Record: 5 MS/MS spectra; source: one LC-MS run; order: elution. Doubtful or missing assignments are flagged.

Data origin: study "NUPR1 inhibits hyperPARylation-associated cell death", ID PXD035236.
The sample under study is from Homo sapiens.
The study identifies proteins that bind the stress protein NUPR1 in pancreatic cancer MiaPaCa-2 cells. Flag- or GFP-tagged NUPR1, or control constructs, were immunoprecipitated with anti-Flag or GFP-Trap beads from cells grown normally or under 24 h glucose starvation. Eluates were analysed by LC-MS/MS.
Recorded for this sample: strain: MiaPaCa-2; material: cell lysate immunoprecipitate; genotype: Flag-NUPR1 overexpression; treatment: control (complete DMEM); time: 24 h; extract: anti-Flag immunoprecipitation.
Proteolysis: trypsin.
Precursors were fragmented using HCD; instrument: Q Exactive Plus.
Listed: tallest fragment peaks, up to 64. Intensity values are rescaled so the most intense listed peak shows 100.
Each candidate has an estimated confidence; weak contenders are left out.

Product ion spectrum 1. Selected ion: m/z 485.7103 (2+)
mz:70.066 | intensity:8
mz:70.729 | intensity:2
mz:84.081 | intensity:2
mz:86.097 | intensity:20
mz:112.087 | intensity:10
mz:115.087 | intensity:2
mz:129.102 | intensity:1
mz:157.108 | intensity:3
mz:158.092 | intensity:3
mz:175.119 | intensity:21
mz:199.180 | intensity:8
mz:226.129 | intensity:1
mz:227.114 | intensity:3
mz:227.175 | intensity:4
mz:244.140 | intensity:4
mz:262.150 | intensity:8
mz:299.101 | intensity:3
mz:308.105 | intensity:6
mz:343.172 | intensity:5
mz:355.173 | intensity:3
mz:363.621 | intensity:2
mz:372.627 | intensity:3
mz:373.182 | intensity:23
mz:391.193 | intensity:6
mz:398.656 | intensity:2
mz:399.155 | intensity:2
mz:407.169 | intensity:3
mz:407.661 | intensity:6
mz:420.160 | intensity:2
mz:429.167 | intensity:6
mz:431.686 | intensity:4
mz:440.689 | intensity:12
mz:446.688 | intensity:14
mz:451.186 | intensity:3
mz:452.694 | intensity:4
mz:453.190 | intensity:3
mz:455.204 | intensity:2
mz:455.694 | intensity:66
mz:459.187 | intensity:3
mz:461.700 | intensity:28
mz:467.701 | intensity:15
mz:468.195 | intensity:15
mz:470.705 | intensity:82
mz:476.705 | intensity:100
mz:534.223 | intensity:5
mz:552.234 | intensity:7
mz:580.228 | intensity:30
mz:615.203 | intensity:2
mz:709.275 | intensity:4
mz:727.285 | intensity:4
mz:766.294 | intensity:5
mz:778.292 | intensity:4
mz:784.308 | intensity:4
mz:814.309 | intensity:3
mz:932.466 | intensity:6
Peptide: not identified

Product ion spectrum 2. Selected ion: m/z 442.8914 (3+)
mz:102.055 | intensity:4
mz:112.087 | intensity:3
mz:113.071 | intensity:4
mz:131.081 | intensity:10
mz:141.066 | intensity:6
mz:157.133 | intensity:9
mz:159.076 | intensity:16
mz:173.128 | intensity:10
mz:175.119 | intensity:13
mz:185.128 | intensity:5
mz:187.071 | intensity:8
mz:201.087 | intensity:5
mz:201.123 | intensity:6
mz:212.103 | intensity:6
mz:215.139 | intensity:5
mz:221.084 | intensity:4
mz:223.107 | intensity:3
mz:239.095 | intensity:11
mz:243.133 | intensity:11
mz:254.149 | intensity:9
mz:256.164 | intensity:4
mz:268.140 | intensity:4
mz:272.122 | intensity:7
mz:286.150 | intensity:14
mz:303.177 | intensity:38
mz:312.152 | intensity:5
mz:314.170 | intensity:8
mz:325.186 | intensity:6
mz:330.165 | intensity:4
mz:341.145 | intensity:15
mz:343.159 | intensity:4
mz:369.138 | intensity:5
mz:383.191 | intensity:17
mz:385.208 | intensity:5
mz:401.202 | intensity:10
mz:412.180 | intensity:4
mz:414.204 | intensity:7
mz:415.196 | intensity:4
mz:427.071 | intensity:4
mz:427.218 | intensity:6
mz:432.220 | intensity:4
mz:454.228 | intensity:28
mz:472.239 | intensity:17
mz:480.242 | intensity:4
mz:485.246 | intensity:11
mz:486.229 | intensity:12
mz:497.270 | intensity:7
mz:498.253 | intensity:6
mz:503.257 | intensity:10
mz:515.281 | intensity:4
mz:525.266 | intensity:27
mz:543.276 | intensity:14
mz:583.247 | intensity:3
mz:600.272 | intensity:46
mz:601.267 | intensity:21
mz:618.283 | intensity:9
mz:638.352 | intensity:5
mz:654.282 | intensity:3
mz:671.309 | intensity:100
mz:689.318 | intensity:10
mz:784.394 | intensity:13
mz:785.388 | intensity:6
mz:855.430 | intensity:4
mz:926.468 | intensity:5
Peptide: no peptide assigned

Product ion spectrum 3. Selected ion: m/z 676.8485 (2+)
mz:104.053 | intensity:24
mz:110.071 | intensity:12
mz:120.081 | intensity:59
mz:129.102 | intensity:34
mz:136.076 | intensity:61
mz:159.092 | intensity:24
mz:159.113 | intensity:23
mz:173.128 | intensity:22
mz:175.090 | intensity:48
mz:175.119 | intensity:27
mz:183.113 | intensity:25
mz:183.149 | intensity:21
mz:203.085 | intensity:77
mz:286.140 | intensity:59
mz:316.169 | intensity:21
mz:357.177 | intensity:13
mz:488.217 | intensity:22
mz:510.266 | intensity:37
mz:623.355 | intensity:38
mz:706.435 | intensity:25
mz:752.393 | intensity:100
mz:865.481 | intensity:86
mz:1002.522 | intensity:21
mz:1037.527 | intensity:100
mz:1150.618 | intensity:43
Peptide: MALD[Carbamidomethyl]IEIATYR
Conf.: 0.90
Not ruled out: none close
Assigned peaks: 104.053 is imm. M, 136.076 is imm. Y, 175.090 is a2, 175.119 is y1, 203.085 is b2, 286.140 is LD[Carbamidomethyl] internal, 316.169 is b3, 357.177 is ALD[Carbamidomethyl] internal, 488.217 is b4, 510.266 is y4, 623.355 is y5, 752.393 is y6, 865.481 is y7, 1037.527 is y8, 1150.618 is y9

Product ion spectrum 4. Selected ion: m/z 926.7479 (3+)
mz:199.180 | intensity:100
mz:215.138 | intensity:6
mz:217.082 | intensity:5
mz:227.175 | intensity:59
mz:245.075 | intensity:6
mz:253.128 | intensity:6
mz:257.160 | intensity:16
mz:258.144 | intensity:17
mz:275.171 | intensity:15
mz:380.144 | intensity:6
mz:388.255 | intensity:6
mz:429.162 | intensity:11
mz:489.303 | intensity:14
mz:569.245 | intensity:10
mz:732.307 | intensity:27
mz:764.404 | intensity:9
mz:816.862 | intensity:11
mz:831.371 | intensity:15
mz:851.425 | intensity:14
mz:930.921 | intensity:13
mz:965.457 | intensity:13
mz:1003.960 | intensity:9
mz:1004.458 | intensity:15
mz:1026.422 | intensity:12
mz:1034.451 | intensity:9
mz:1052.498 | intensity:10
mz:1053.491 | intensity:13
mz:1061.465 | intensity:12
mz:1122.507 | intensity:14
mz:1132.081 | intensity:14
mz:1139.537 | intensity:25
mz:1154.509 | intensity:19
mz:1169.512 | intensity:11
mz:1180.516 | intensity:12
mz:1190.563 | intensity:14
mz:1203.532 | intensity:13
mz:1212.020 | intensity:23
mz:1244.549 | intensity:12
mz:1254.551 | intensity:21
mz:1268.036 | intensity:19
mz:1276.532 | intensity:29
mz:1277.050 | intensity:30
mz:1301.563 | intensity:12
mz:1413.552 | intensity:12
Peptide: LLEDGEDFNLGDALDSSNSM[Oxidation]QTIQK plus a sodium ion in place of a proton (+21.982 Da), site not determined
Conf.: 0.90
Not ruled out: none close
Protein: Keratin, type I cytoskeletal 18 (KRT18, P05783)
Assigned peaks: 199.180 is a2, 215.138 is TI internal, 217.082 is ED-28 internal, 227.175 is b2, 245.075 is ED internal, 257.160 is y2-18, 258.144 is y2-17, 275.171 is y2, 388.255 is y3, 489.303 is y4, 764.404 is y6, 816.862 is y15^2+, 851.425 is y7, 965.457 is y8, 1003.960 is y18^2+, 1004.458 is y18^2+ 13C, 1052.498 is y9, 1061.465 is y19^2+, 1122.507 is y10-17, 1139.537 is y10, 1154.509 is y21^2+, 1203.532 is b11, 1212.020 is y22^2+, 1268.036 is y23-17^2+, 1276.532 is y11, 1301.563 is b12-17

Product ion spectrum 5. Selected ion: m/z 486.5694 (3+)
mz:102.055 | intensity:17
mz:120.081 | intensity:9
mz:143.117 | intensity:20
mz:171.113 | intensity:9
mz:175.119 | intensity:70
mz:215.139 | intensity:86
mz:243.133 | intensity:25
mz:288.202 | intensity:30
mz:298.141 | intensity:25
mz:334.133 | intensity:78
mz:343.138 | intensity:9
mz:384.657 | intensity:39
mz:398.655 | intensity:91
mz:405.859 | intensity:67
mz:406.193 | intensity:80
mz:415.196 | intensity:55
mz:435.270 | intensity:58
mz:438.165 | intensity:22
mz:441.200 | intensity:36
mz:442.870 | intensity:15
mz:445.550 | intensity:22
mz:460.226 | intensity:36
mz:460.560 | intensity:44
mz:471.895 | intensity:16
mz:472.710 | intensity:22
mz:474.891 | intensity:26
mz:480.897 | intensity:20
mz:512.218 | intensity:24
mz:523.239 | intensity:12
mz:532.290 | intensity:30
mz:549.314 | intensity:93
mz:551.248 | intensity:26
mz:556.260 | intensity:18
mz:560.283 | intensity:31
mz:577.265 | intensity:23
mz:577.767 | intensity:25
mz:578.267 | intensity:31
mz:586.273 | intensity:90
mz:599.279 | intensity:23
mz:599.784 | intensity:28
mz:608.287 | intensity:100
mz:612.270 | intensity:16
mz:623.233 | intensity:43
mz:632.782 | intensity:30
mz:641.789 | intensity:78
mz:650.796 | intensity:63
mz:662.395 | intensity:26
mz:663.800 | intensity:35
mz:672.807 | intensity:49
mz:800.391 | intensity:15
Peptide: LEGLTDEINFLR, carrying a calcium ion in place of two protons (+37.947 Da) at an undetermined site
Conf.: 0.90
Not ruled out: none close
Protein: Keratin, type II cytoskeletal 8 (KRT8, P05787)
Assigned peaks: 102.055 is imm. E, 120.081 is imm. F, 143.117 is GL-28 internal, 171.113 is GL internal, 175.119 is y1, 215.139 is a2, 243.133 is b2, 288.202 is y2, 405.859 is y10^3+, 406.193 is y6-18^2+, 415.196 is y6^2+, 435.270 is y3, 472.710 is y7^2+, 480.897 is prec-17^3+, 523.239 is y8^2+, 532.290 is y4-17, 549.314 is y4, 599.279 is y10-18^2+, 599.784 is y10-18^2+ 13C, 608.287 is y10^2+, 662.395 is y5, 663.800 is y11-18^2+, 672.807 is y11^2+